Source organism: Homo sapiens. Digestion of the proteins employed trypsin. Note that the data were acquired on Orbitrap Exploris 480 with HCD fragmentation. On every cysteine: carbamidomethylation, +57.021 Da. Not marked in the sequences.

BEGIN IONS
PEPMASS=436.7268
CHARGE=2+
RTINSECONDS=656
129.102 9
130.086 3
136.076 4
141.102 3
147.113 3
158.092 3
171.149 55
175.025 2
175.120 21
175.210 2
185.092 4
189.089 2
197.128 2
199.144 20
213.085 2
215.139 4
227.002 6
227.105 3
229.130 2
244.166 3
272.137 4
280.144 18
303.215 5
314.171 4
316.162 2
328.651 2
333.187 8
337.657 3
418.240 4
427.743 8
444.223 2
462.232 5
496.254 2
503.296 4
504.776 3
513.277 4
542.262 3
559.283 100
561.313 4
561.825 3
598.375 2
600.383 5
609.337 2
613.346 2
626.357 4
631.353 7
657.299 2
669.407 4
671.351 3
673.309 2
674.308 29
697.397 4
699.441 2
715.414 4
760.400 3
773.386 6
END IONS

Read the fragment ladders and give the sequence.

With a charge of 2+, the precursor at m/z 436.7268 amounts to 871.439 Da as a neutral molecule.

Series: y; read from: C-terminus; start: water plus a proton (19.018):
y1 175.120: +156.102 = R
y3 333.187: +158.067 = perhaps A + S, or G + T (order unknown)
y4 462.232: +129.045 = E
y5 559.283: +97.051 = P
y6 674.308: +115.025 = D
y7 773.386: +99.078 = V
Last y ion to whole peptide (MH+): 99.06 = V

Stepping through the b ions from the N-terminus, beginning from a proton (1.007):
b2 199.144: +198.137 = tentatively V + V
b3 314.171: +115.027 = D

These singly charged ions give only part of the sequence: VVDPE[158.067]R.

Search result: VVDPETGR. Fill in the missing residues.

158.067: TG, 158.069 by calculation
Its calculated mass is 871.440 Da, and the precursor gives 871.439.

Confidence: 99%
Interpreted peaks: y1+ at 175.12, y3+ at 333.19, y4+ at 462.23, y5+ at 559.28, y5++ at 280.14, y6+ at 674.31, y6++ at 337.66, y7+ at 773.39, b2+ at 199.14, b3+ at 314.17, y1-NH3+ at 158.09, y3-NH3+ at 316.16, y4-H2O+ at 444.22, y5-NH3+ at 542.26, y6-H2O++ at 328.65, a2+ at 171.15, int DP-CO at 185.09, int DP at 213.09, int PE at 227.11